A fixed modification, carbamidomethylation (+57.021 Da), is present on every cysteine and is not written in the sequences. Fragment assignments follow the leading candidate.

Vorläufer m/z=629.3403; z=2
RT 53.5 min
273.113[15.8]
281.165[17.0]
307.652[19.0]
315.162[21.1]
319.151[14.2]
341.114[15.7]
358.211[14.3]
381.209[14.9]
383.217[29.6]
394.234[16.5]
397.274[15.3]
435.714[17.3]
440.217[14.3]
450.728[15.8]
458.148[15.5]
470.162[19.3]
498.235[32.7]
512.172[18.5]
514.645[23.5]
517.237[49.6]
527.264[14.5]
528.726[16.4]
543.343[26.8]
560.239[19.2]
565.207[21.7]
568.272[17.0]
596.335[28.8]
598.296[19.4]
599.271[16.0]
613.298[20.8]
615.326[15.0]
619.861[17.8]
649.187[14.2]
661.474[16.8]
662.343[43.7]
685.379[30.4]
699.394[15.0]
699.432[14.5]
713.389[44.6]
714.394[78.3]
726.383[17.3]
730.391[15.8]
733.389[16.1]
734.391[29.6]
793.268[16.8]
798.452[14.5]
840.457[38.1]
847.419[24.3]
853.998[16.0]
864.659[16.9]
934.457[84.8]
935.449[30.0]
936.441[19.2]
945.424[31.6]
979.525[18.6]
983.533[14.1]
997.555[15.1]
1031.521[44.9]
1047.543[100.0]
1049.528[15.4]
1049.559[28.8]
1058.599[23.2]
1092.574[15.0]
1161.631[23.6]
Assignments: 1047.54 y10 | 934.46 y9 | 662.34 y6 | 840.46 b8 | 596.34 b6 | 847.42 y8 | 315.16 ISN internal | 979.53 b10-NH3 | 733.39 y7
Sequence: PIISNAMLVGDK
Conf.: very strong, 99%
Precursor mass error: -11.0 ppm; Matched intensity: 24%; Observed mass: 1256.666 Da; Termini: one end was not made by the enzyme; Residues whose order the peaks leave open: P1-I2, M7-L8, V9-K12

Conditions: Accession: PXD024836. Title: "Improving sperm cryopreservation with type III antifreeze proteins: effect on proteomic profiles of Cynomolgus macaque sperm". Protease used: trypsin. The instrument in this experiment was timsTOF Pro.